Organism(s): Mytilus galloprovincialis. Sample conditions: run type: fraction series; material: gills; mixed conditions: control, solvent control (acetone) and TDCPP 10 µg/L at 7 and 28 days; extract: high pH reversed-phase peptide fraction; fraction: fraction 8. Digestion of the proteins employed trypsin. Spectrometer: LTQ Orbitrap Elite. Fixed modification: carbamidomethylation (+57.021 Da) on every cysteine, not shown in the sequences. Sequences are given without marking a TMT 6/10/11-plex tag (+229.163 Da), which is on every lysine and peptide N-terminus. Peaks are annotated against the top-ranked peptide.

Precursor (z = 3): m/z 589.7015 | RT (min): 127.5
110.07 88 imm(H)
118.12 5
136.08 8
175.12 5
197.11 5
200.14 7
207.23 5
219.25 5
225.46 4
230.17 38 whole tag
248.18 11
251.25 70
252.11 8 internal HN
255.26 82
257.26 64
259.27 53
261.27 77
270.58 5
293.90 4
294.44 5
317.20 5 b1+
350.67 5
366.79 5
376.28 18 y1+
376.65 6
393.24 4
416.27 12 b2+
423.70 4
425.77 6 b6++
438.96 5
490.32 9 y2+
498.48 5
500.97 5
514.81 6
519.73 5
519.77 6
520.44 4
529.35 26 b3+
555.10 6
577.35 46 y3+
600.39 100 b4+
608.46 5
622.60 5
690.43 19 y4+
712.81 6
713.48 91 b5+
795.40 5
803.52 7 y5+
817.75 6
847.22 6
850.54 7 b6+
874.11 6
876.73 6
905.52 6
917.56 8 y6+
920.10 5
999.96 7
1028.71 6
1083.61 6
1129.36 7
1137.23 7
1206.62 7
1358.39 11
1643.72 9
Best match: SVIALHNLISNK (99%)
Modifications: only the fixed ones | Formula: C74[13C]8H141N19[15N]2O21 | Monoisotopic mass: 1766.0820 Da | Error: +0.4 ppm | Intensity explained: 45% | Bonds covered: 11 of 11 | Taxon: Mytilus galloprovincialis